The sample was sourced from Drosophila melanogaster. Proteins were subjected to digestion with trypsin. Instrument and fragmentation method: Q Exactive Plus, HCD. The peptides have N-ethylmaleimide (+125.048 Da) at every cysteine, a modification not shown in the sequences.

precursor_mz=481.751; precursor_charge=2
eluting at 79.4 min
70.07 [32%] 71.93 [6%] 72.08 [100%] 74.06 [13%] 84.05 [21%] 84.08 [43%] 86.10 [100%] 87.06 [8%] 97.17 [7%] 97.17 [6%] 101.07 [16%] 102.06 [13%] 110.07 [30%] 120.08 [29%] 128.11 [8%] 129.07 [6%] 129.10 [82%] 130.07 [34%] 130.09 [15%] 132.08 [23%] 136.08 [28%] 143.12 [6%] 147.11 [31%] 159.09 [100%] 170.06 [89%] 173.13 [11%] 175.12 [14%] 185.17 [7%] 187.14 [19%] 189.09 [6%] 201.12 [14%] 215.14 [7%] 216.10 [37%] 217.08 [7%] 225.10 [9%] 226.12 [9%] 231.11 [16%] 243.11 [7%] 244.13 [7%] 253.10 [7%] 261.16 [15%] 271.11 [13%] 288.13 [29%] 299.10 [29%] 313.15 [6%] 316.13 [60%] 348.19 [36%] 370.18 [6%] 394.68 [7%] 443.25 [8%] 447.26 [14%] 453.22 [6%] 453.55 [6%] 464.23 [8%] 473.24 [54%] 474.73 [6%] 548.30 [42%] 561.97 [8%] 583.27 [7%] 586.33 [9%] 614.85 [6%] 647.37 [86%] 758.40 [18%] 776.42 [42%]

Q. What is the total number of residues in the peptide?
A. The peptide is 8 residues long.

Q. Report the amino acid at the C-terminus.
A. Lysine (K)

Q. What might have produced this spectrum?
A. WEVTVSNK
Match confidence: firm, 99%

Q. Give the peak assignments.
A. 72.08 is immonium V | 74.06 is immonium T | 84.05 is immonium E-H2O | 84.08 is immonium K-NH3 | 87.06 is immonium N | 102.06 is immonium E | 129.10 is y1-H2O | 130.09 is y1-NH3 | 147.11 is y1 | 159.09 is immonium W | 173.13 is VT-CO internal | 201.12 is VT internal | 244.13 is y2-NH3 | 261.16 is y2 | 288.13 is a2 | 316.13 is b2 | 348.19 is y3 | 447.26 is y4 | 473.24 is precursor-NH3(2+) | 548.30 is y5 | 647.37 is y6 | 758.40 is y7-H2O | 776.42 is y7

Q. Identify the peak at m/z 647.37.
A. The peak at m/z 647.37 is y6: the last 6 residues (VTVSNK), charge 1+.